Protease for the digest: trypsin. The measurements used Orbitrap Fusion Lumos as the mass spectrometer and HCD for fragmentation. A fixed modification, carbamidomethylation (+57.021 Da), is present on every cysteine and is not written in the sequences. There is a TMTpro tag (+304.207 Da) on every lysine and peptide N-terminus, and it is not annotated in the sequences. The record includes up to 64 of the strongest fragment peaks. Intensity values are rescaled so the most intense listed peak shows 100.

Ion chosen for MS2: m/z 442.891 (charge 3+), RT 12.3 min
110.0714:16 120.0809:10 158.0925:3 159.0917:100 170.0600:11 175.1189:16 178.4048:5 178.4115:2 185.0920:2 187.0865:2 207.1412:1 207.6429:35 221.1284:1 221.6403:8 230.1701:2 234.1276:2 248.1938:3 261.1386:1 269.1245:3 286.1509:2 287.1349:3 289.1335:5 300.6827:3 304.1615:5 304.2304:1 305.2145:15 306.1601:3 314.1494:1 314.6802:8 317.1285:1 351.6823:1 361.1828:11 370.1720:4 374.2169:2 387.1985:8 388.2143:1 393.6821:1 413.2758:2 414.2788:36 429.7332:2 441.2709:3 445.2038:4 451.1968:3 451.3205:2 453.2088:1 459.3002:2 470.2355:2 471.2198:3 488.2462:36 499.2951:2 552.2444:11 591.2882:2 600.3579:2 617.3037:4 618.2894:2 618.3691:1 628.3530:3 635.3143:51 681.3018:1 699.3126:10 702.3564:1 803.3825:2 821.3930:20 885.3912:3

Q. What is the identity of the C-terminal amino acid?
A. R, that is, arginine.

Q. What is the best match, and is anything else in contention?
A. {"HWFTM(ox)ER": "firm, 99%"}

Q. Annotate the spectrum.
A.
m/z 110.0714: imm H
m/z 120.0809: imm F
m/z 158.0925: y1-NH3
m/z 159.0917: imm W
m/z 175.1189: y1
m/z 221.6403: b1^2+
m/z 286.1509: y2-H2O
m/z 287.1349: y2-NH3
m/z 304.1615: y2
m/z 305.2145: cleaved tag
m/z 314.6802: b2^2+
m/z 387.1985: y3-CH4SO
m/z 388.2143: b3^2+
m/z 414.2788: a1
m/z 429.7332: b4-H2O^2+
m/z 451.1968: y3
m/z 488.2462: y4-CH4SO
m/z 552.2444: y4
m/z 600.3579: a2
m/z 628.3530: b2
m/z 635.3143: y5-CH4SO
m/z 681.3018: y5-H2O
m/z 699.3126: y5
m/z 821.3930: y6-CH4SO
m/z 885.3912: y6